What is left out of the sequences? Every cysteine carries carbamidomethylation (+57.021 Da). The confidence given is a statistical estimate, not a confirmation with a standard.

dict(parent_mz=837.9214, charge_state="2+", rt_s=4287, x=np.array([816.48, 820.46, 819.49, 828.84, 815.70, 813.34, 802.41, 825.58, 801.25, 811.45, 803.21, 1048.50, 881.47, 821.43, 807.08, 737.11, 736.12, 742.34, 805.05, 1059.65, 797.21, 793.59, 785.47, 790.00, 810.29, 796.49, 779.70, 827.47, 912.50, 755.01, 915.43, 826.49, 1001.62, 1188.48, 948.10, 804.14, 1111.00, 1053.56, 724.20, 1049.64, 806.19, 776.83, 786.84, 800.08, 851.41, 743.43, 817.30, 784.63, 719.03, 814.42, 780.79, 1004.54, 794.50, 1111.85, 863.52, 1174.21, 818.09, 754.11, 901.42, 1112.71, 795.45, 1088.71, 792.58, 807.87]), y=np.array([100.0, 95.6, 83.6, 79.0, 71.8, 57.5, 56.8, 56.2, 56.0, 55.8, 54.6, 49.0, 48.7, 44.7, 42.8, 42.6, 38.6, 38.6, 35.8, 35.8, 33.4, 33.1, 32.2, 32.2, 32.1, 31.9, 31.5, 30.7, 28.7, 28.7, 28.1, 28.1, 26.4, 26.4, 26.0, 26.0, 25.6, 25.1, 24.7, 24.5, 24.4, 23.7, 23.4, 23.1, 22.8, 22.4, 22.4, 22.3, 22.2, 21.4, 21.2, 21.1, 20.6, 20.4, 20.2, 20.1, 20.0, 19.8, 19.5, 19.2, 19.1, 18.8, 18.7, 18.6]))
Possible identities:
* TSVAQEFVAADYVFK - 90%
PTMs: none | Calculated mass: 1673.8301 Da | Precursor error: -1.1 ppm | Bond coverage: 6 of 14
Peak identities: 828.84: precursor-H2O^2+; 813.34: y7; 742.34: y6; 1059.65: y9; 912.50: y8; 915.43: b9-H2O; 1188.48: y10; 743.43: y6 M+1; 814.42: y7 M+1; 1004.54: b10

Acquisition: Proteins were digested with trypsin. Fragmentation method: CID. Fragment masses are of low resolution, good to about 0.5 m/z.